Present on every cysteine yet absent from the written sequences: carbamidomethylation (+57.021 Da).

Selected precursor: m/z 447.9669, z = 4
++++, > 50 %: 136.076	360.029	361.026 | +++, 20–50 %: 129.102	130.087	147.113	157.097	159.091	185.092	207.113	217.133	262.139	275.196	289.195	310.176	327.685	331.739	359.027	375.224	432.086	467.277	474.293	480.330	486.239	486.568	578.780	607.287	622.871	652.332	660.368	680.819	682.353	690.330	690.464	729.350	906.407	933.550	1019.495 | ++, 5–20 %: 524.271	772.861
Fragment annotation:
217.133  a2+
486.239  y4+
486.568  y13+++
578.780  b11++
607.287  y11++
680.819  y12++
690.330  y6+
729.350  y13++
772.861  y14++
906.407  y8+
1019.495  y9+
Proposed peptides:
- FPSPFGHLSEGFSHSR | very high
Modifications: none; Molecular formula: C82H113N23O23; Error: +0.3 ppm; Explained intensity: 25%; Backbone bonds with an ion: 9 of 15; Organism: Homo sapiens; Measured neutral mass: 1787.838 Da; Residues whose order the peaks leave open: F1-P2, G6-H7, S9-E10, S13-R16

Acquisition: Sample species: Homo sapiens. Recorded for this sample: run type: fraction series; strain: MHCC97H; material: cells; health: hepatocellular carcinoma; method: Q Exactive, data-dependent LC-MS/MS; fraction: fraction 16. Spectra were acquired by HCD fragmentation.